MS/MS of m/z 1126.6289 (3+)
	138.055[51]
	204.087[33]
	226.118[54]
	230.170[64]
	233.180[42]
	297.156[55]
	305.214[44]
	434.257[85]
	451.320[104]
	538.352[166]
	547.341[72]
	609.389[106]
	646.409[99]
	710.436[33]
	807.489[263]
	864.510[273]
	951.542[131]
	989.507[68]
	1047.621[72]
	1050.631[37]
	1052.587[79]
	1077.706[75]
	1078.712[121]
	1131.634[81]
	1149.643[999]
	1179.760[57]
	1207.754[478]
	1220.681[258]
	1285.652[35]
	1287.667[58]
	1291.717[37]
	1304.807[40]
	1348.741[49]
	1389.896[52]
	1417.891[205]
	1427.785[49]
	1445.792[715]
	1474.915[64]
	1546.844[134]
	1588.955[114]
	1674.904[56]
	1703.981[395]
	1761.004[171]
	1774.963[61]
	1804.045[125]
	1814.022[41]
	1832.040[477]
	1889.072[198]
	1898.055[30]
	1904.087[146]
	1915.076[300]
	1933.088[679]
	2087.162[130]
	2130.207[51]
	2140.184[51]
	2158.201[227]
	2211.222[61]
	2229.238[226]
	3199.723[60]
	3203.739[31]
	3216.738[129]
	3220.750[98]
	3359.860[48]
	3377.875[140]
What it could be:
1. [TMTpro]-ELVK[TMTpro]EPLGNDGATPGAAPTSGPTASK[TMTpro] (0.99)
Molecular formula: C129[13C]21H248N32[15N]6O48
Theoretical neutral mass: 3376.8660 Da
Precursor mass error: -0.3 ppm
Share of listed intensity explained: 86%
Backbone bonds with an ion: 25 of 25
Protein match: Vacuolar protein sorting-associated protein 11 homolog (Vps11, D3ZTB4)
Location: 16-41
Protein's organism: Rattus norvegicus
Identified fragments: internal PGA (226.12), internal PGAA (297.16), tag ion (305.21), b1 (434.26), y1 (451.32), y2 (538.35), b2 (547.34), y3 (609.39), b3 (646.41), y4 (710.44), y5 (807.49), y6 (864.51), y7 (951.54), y8 (1052.59), b4 (1078.71), y9-H2O (1131.63), y9 (1149.64), a5 (1179.76), b5 (1207.75), y10 (1220.68), y11 (1291.72), b6 (1304.81), y12 (1348.74), a7 (1389.90), b7 (1417.89), y13-H2O (1427.79), y13 (1445.79), b8 (1474.92), y14 (1546.84), b9 (1588.96), y16 (1674.90), b10 (1703.98), b11 (1761.00), a12 (1804.05), b12-H2O (1814.02), b12 (1832.04), b13-H2O (1915.08), b13 (1933.09), b15 (2087.16), a16 (2130.21), b16-H2O (2140.18), b16 (2158.20), b17-H2O (2211.22), b17 (2229.24), prec (3377.88)

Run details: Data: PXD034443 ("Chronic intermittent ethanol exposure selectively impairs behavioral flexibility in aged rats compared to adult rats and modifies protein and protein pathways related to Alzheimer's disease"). The sample is from Rattus norvegicus. Recorded for this sample: material: hippocampus; time: aged (70 weeks old at start); tmt mix: ethanol gavage and water gavage rats; fraction: 2. The proteins had been digested by trypsin. Measured on Q Exactive HF.